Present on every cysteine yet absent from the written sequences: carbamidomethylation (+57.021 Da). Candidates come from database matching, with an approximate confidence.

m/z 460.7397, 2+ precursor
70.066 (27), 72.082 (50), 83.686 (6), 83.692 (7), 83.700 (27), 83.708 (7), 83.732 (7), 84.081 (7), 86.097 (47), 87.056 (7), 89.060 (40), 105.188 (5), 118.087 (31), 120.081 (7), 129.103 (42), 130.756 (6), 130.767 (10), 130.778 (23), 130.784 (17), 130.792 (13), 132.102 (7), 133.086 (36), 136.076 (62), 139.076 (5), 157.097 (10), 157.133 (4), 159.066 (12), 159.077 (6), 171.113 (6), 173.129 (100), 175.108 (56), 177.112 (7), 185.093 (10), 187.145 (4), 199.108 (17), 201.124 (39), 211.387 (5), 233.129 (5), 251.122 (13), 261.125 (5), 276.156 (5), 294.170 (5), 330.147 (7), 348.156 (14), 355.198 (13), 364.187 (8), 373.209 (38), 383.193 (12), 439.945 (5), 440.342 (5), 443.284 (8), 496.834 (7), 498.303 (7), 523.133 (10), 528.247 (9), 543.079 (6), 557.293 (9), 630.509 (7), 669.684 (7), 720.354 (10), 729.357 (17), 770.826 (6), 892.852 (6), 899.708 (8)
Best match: SIYPSPTGV (prob. 0.99)
Modifications: none | Formula: C42H65N9O14 | Theoretical neutral mass: 919.4651 Da | Mass error: -0.3 ppm | Bonds covered: 6 of 8 | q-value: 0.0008 | Protein match: Pre-mRNA-processing-splicing factor 8 (PRPF8, Q6P2Q9) | Taxon: Homo sapiens | Neutral mass: 919.465 Da
Assigned peaks: y1 (118.087), y2 (175.108), y3 (276.156), y4 (373.209), y6 (557.293), y7 (720.354), b2 (201.124), b3 (364.187), y2-H2O (157.097), y4-H2O (355.198), a2 (173.129), TG internal (159.077), PT-CO internal (171.113), PS internal (185.093), PT internal (199.108), YP-CO internal (233.129), YP internal (261.125), YPS-H2O internal (330.147), YPS internal (348.156), PSPT internal (383.193), imm. P (70.066), imm. V (72.082), imm. L/I (86.097), imm. Y (136.076)

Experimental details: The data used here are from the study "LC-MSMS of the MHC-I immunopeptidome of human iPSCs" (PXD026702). Material from Homo sapiens was analysed. Recorded for this sample: strain: hiPSC22; material: cells; treatment: interferon gamma; dose: 40 ng/mL; time: 72 hours; extract: MHC class I immunoprecipitation (W6/32). Was there a digestion step? No, the peptides were measured without protease treatment. Instrument = Q Exactive HF.